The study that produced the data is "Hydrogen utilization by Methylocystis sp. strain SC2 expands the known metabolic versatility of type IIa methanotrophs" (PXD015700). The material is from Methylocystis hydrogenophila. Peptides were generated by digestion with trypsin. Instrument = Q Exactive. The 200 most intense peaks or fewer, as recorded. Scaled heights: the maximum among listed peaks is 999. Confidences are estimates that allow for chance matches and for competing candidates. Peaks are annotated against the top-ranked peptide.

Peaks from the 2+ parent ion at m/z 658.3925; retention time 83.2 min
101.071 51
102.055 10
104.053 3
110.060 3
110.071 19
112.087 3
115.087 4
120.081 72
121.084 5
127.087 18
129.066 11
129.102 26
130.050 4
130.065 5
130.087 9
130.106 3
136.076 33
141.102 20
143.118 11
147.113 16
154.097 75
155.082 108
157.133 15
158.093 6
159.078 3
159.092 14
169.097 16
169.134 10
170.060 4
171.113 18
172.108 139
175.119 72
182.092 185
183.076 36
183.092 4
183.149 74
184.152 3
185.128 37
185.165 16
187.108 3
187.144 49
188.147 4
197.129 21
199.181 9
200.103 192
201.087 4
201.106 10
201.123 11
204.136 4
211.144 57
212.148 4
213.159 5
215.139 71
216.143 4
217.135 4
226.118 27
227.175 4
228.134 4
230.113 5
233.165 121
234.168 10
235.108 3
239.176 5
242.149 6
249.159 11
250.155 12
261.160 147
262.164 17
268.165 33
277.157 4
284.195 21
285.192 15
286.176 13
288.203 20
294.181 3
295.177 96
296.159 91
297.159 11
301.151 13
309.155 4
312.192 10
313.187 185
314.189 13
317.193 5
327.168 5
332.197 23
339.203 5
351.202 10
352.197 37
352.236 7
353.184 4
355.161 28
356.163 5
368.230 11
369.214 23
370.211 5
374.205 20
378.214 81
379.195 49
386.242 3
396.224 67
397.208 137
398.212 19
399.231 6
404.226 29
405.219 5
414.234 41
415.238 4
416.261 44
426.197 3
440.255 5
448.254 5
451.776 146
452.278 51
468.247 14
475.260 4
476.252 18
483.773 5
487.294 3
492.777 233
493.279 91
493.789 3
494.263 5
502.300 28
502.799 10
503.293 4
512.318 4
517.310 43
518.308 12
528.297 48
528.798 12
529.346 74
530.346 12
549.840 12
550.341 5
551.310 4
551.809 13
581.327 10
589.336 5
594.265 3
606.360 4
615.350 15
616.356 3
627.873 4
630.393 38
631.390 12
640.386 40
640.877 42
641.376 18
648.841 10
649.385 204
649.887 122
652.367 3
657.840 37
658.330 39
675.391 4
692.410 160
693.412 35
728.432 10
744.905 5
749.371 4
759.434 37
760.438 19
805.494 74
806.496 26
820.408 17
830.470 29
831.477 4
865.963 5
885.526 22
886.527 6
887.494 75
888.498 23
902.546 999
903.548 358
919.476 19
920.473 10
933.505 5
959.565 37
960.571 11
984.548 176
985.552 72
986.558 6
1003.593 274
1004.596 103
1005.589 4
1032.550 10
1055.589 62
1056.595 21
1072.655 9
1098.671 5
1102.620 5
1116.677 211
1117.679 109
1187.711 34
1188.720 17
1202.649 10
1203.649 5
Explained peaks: 175.119 [y1], 288.203 [y2], 416.261 [y3], 529.346 [y4], 692.410 [y5], 805.494 [y6], 902.546 [y7], 451.776 [y7^2+], 1003.593 [y8], 502.300 [y8^2+], 1116.677 [y9], 1187.711 [y10], 200.103 [b2], 313.187 [b3], 414.234 [b4], 158.093 [y1-17], 399.231 [y3-17], 512.318 [y4-17], 885.526 [y7-17], 493.789 [y8-17^2+], 1098.671 [y9-18], 549.840 [y9-18^2+], 182.092 [b2-18], 183.076 [b2-17], 295.177 [b3-18], 296.159 [b3-17], 396.224 [b4-18], 397.208 [b4-17], 494.263 [b5-17], 606.360 [b6-18], 101.071 [a1], 172.108 [a2], 285.192 [a3], 386.242 [a4], 649.385 [p-18^2+], 157.133 [int(AL-28)], 183.149 [int(PL-28)], 185.128 [int(AL)], 187.144 [int(LT-28)], 197.129 [int(LT-18)], 211.144 [int(PL)], 215.139 [int(LT)], 242.149 [int(LQ)], 268.165 [int(ALT-18)], 286.176 [int(ALT)], 294.181 [int(LTP-18)], 312.192 [int(LTP)], 374.205 [int(PLY)], 487.294 [int(PLYL)], 615.350 [int(PLYLQ)], 728.432 [int(PLYLQI)], 112.087 [immonium R-17], 136.076 [immonium Y], 184.152 [int(PL-28) isotope], 188.147 [int(LT-28) isotope], 201.106 [b2 isotope], 212.148 [int(PL) isotope], 216.143 [int(LT) isotope], 314.189 [b3 isotope], 398.212 [b4-17 isotope], 415.238 [b4 isotope], 452.278 [y7^2+ isotope], 502.799 [y8^2+ isotope], 530.346 [y4 isotope], 550.341 [y9-18^2+ isotope], 616.356 [int(PLYLQ) isotope], 649.887 [p-18^2+ isotope], 693.412 [y5 isotope], 806.496 [y6 isotope], 886.527 [y7-17 isotope], 903.548 [y7 isotope], 1004.596 [y8 isotope], 1117.679 [y9 isotope], 1188.720 [y10 isotope]
Peptide: QALTPLYLQIR
Est. probability: 99%
Chemical formula: C61H102N16O16
Theoretical neutral mass: 1314.7660 Da
Mass error: +3.4 ppm
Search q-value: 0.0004
Neutral mass: 1314.770 Da
Order not fixed by the main ion series: none